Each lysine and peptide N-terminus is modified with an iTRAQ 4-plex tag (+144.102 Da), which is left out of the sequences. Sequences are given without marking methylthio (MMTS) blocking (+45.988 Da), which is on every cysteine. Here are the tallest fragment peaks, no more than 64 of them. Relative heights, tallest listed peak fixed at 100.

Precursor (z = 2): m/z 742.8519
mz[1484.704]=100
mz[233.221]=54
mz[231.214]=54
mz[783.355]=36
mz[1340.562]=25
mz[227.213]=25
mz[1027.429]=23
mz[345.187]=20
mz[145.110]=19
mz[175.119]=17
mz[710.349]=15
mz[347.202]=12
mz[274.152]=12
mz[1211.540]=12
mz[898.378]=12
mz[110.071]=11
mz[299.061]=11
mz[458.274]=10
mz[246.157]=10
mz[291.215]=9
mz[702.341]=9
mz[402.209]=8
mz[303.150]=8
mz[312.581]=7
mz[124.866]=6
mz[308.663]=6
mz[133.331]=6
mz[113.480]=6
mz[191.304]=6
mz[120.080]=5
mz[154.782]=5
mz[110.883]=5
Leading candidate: EAIEDFSSDATR, 0.99
PTMs: only the fixed ones
Elemental formula: C59[13C]3H97N16[15N]O25
Precursor error: -1.3 ppm
Fragment assignments: y(1) = 175.119; y(3) = 347.202; y(7) = 783.355; y(8) = 898.378; y(9) = 1027.429; y(11) = 1211.540; b(1) = 274.152; b(2) = 345.187; b(3) = 458.274; b(5) = 702.341; a(1) = 246.157; F immonium = 120.080; tag ion = 145.110

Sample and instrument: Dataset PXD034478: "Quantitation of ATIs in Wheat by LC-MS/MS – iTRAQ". The study's record names Triticum aestivum and Triticum turgidum subsp. durum. Flour extracted with 50% 1-propanol/Tris/DTT (total extractable protein), acetone precipitation, trypsin digestion, iTRAQ 4-plex labelling, high-pH RP fractionation into 12 fractions, nanoLC on PepMap C18 with Q Exactive HF DDA. Sample details: material: wholemeal flour (grain); extract: total extractable protein (50% 1-propanol, Tris-HCl, DTT), tryptic peptides; itraq mix: control cultivar (114, 116) and ATI-silenced line (115, 117). Proteolysis: trypsin. The peptides were measured on Q Exactive HF.